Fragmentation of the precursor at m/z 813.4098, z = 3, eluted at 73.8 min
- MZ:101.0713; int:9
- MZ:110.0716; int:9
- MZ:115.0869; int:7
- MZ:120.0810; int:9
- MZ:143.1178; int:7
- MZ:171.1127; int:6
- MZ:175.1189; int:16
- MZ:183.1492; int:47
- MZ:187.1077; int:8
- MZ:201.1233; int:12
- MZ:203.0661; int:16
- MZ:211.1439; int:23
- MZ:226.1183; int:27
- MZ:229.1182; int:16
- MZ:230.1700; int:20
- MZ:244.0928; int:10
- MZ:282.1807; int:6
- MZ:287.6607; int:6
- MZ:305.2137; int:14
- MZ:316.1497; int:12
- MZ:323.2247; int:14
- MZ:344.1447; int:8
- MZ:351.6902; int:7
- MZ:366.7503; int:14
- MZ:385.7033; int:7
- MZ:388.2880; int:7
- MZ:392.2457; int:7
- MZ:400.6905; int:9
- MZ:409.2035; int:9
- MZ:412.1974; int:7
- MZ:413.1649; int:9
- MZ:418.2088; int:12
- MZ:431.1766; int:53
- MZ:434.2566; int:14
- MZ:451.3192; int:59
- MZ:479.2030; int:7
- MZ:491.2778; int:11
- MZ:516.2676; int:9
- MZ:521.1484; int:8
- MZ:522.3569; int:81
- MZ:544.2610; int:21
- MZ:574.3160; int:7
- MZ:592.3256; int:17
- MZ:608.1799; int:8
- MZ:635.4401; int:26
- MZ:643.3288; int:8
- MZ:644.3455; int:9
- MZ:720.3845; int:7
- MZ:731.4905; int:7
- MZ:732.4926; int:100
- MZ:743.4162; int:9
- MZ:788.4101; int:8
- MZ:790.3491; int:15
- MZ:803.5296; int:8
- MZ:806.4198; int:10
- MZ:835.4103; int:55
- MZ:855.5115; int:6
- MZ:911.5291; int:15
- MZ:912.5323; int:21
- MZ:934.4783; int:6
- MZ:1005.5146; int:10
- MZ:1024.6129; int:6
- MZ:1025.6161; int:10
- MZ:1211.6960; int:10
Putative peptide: (tmtpro)-SPETSPIVTGFEVPVDC(cam)SGR
Estimated confidence: 0.90
Modified residues: a TMTpro tag on the N-terminus and carbamidomethylation on C17
Chemical formula: C99[13C]7H169N25[15N]2O36S
Theoretical neutral mass: 2437.2120 Da
Error: -1.8 ppm
Order taken from the database: P2-S5, P6-V13, P14-D16, C17-G19
Fragment matches: 175.1189 -> y(1), 790.3491 -> y(7), 305.2137 -> whole tag, 806.4198 -> b(5), 120.0810 -> imm(F), 788.4101 -> b(5)-18, 479.2030 -> y(4), 392.2457 -> b(1)

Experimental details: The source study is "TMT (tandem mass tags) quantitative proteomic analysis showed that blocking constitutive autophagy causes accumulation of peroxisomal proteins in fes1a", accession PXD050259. This sample is of Arabidopsis thaliana origin. Nine-day-old seedlings were lysed in SDT buffer, digested with trypsin by FASP, and 100 µg peptides per sample were TMT-labelled. The pooled peptides were fractionated and analysed by LC-MS/MS on a Q Exactive HF. Sample conditions: material: seedlings; medium: MS solid medium. The peptides result from digestion with trypsin. Mass spectrometer Q Exactive HF, fragmentation HCD.